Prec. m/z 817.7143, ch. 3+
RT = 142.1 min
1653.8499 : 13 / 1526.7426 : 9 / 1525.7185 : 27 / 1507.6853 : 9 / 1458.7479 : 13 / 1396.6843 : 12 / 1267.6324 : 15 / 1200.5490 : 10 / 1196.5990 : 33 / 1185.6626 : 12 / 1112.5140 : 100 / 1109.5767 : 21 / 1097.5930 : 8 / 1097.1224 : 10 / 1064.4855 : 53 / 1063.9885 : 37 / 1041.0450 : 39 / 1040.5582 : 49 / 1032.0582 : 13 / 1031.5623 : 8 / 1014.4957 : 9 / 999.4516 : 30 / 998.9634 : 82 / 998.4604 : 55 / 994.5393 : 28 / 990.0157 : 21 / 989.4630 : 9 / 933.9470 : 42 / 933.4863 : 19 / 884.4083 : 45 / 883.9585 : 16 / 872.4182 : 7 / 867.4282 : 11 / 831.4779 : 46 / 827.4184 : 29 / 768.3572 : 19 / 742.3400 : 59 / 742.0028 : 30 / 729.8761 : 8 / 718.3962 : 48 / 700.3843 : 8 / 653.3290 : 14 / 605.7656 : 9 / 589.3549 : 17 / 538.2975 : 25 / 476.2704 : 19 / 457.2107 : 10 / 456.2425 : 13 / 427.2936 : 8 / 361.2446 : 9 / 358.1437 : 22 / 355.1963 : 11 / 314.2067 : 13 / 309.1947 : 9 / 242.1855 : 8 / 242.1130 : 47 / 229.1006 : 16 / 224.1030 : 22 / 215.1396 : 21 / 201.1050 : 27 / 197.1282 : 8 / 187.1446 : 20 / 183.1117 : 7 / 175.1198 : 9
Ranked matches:
  AGVPMEVMGLMLGEFVDDYTVR, carrying a sodium ion in place of a proton (+21.982 Da) at an undetermined site | 90%
Protein match: 26S proteasome non-ATPase regulatory subunit 14 (Psmd14, G3I179)
Residues: 47-68
Neutral mass: 2450.121 Da
Annotated peaks: 175.12 y1, 358.14 int PME, 457.21 int VPME, 538.30 y4, 653.33 y5, 768.36 y6, 867.43 y7, 884.41 y15^2, 933.95 y16^2, 989.46 y17-H2O^2, 998.46 y17^2, 998.96 y17^2+i, 1014.50 y8, 1063.99 y18^2, 1064.49 y18^2+i, 1112.51 y19^2

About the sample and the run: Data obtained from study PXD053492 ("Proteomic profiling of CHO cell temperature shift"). Origin (species): Cricetulus griseus. Experimental condition: strain: CHO-K1 (monoclonal antibody producing); material: cells; medium: SFM-II; treatment: 37 °C (no shift). Digested with trypsin. Fragmentation by HCD; spectra measured on Orbitrap Eclipse.